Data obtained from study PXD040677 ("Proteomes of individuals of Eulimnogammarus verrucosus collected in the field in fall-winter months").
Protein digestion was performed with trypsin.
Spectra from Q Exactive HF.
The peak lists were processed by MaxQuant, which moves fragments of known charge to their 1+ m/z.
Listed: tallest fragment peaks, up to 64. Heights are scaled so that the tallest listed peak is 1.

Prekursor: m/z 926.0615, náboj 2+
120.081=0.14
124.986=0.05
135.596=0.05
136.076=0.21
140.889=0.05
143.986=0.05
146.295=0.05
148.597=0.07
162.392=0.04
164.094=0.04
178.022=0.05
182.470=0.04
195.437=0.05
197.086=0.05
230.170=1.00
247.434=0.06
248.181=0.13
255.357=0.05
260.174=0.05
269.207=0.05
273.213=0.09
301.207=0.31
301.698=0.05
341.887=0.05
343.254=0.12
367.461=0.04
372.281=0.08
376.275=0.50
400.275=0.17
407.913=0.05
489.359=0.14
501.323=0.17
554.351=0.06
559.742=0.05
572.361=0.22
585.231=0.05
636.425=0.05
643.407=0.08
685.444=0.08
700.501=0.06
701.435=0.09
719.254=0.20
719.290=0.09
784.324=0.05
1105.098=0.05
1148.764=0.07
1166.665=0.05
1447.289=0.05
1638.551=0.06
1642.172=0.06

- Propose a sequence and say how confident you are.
    [+229.1629]-AVTALTGGIAMLFK[+229.1629] 0.95

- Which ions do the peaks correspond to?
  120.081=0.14 F immonium
124.986=0.05 unknown
135.596=0.05 unknown
136.076=0.21 unknown
140.889=0.05 unknown
143.986=0.05 unknown
146.295=0.05 unknown
148.597=0.07 unknown
162.392=0.04 unknown
164.094=0.04 unknown
178.022=0.05 unknown
182.470=0.04 unknown
195.437=0.05 unknown
197.086=0.05 unknown
230.170=1.00 tag ion
247.434=0.06 unknown
248.181=0.13 unknown
255.357=0.05 unknown
260.174=0.05 unknown
269.207=0.05 unknown
273.213=0.09 a1
301.207=0.31 b1
301.698=0.05 unknown
341.887=0.05 unknown
343.254=0.12 unknown
367.461=0.04 unknown
372.281=0.08 a2
376.275=0.50 y1
400.275=0.17 b2
407.913=0.05 unknown
489.359=0.14 unknown
501.323=0.17 b3
554.351=0.06 b4-H2O
559.742=0.05 unknown
572.361=0.22 b4
585.231=0.05 unknown
636.425=0.05 y3
643.407=0.08 unknown
685.444=0.08 b5
700.501=0.06 unknown
701.435=0.09 unknown
719.254=0.20 unknown
719.290=0.09 unknown
784.324=0.05 unknown
1105.098=0.05 unknown
1148.764=0.07 unknown
1166.665=0.05 unknown
1447.289=0.05 unknown
1638.551=0.06 unknown
1642.172=0.06 unknown